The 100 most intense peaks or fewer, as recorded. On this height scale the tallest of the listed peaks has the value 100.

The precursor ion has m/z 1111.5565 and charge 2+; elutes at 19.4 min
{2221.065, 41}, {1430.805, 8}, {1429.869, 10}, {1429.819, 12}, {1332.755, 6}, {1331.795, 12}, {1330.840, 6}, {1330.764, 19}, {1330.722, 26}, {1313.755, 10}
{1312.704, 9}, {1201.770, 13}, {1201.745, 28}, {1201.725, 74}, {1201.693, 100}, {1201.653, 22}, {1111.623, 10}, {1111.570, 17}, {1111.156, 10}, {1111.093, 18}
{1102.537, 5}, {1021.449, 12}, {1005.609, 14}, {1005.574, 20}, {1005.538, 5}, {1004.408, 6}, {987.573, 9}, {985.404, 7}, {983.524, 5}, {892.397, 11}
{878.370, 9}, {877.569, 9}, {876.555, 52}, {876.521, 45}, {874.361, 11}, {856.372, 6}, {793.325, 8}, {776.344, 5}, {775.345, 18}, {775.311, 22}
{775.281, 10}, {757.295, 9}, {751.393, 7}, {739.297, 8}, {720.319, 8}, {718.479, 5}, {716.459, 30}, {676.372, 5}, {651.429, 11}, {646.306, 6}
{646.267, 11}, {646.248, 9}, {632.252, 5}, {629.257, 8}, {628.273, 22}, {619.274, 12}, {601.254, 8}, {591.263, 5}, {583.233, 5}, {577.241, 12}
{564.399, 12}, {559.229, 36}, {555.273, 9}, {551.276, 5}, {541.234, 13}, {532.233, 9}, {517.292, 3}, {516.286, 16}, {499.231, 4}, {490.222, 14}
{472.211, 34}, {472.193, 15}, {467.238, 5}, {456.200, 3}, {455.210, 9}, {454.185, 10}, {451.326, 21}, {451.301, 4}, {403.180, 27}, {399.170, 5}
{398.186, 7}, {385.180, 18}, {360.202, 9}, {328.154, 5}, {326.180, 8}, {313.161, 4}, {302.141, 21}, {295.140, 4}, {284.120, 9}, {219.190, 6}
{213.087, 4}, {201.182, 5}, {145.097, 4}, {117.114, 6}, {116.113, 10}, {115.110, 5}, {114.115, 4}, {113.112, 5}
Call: (+42.01)-TSATSSSEVEPVEPQSLK(+304.21) (high)
Modifications: acetylation on the N-terminus and an iTRAQ 8-plex tag on K18 | Formula: C87[13C]7H156N23[15N]O37 | Calculated mass: 2221.1268 Da | Intensity explained: 39% | Bond coverage: 12 of 17 | Organism: Arachis hypogaea | Precursor neutral mass: 2221.098 Da | Residues the ladder does not order: T1-A3, S7-E8, P11-V12, P14-Q15
What each peak is:
113.112 reporter
114.115 reporter
115.110 reporter
116.113 reporter
117.114 reporter
213.087 b2-H2O
284.120 b3-H2O
302.141 b3
385.180 b4-H2O
403.180 b4
451.326 y1
472.211 b5-H2O
490.222 b5
559.229 b6-H2O
564.399 y2
577.241 b6
646.267 b7-H2O
651.429 y3
775.311 b8-H2O
793.325 b8
876.555 y5
892.397 b9
987.573 y6-H2O
1005.574 y6
1021.449 b10
1201.725 y8
1313.755 y9-NH3
1330.764 y9
1429.819 y10

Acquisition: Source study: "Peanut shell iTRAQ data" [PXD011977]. Derived from Arachis hypogaea. Recorded for this sample: run type: fraction series; material: shell; extract: high-pH reversed-phase peptide fraction; itraq channels: mixed treatment conditions. Digestion of the proteins employed trypsin. The measurements were made on TripleTOF 5600.